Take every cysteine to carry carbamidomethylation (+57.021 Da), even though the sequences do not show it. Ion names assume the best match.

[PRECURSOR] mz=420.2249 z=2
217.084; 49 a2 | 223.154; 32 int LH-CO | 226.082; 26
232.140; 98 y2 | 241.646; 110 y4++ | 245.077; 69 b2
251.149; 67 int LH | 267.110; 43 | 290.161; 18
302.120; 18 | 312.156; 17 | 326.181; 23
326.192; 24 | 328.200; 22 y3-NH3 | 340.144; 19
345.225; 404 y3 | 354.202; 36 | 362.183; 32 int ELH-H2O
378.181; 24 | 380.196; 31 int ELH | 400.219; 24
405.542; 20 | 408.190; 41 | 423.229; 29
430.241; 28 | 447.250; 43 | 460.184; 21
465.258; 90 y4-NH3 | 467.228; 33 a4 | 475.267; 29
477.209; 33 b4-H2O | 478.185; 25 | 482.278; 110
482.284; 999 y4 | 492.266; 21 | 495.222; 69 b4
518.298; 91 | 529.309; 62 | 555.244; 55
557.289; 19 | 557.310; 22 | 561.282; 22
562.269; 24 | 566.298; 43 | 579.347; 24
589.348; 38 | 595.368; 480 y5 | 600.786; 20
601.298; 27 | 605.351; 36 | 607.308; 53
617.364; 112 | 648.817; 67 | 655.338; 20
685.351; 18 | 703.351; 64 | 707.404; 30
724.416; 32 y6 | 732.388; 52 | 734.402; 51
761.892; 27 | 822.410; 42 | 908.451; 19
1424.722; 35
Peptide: DELHLGR
Confidence: almost certain, 99%
Modified residues: none; Calculated monoisotopic mass: 838.4297 Da; Mass error: +6.6 ppm; Explained intensity: 61%; Precursor neutral mass: 838.435 Da

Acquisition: The sample analysed here came from Adineta vaga. Proteins were digested with trypsin. Acquisition was done on timsTOF Pro.